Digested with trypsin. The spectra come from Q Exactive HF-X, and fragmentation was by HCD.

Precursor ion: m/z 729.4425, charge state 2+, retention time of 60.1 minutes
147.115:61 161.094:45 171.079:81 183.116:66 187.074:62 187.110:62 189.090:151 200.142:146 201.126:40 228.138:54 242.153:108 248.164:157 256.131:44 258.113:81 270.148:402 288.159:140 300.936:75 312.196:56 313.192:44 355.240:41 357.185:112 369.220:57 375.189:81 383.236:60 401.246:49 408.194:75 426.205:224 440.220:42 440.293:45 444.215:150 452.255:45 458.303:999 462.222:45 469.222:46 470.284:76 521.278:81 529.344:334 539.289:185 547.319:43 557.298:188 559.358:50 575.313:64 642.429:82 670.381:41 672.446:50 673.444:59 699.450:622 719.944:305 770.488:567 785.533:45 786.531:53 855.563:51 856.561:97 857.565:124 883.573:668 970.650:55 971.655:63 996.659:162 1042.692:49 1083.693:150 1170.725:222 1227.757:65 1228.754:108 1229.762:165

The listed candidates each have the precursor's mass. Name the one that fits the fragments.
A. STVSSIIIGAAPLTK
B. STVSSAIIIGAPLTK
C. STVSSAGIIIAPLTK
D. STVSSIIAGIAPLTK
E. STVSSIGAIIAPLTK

Option: D; peptide: STVSSIIAGIAPLTK. Matched b and y ions stand at 14 for A, 12 for B, 12 for C, 16 for D and 14 for E.

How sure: confident, 99%
Peak annotations: 147.115 = y_1+, 161.094 = a_2+, 171.079 = b_2-H2O+, 183.116 = internal TV-H2O, 187.110 = internal VS, 189.090 = b_2+, 201.126 = internal TV, 242.153 = internal IAG, 248.164 = y_2+, 270.148 = b_3-H2O+, 288.159 = b_3+, 312.196 = internal PLT, 313.192 = internal AGIA, 355.240 = internal IIAG, 357.185 = b_4-H2O+, 375.189 = b_4+, 383.236 = internal APLT, 401.246 = internal SSII, 440.293 = y_4-H2O+, 444.215 = b_5-H2O+, 458.303 = y_4+, 462.222 = b_5+, 529.344 = y_5+, 547.319 = a_6+, 557.298 = b_6-H2O+, 575.313 = b_6+, 642.429 = y_6+, 670.381 = b_7-H2O+, 699.450 = y_7+, 770.488 = y_8+, 883.573 = y_9+, 996.659 = y_10+, 1083.693 = y_11+, 1170.725 = y_12+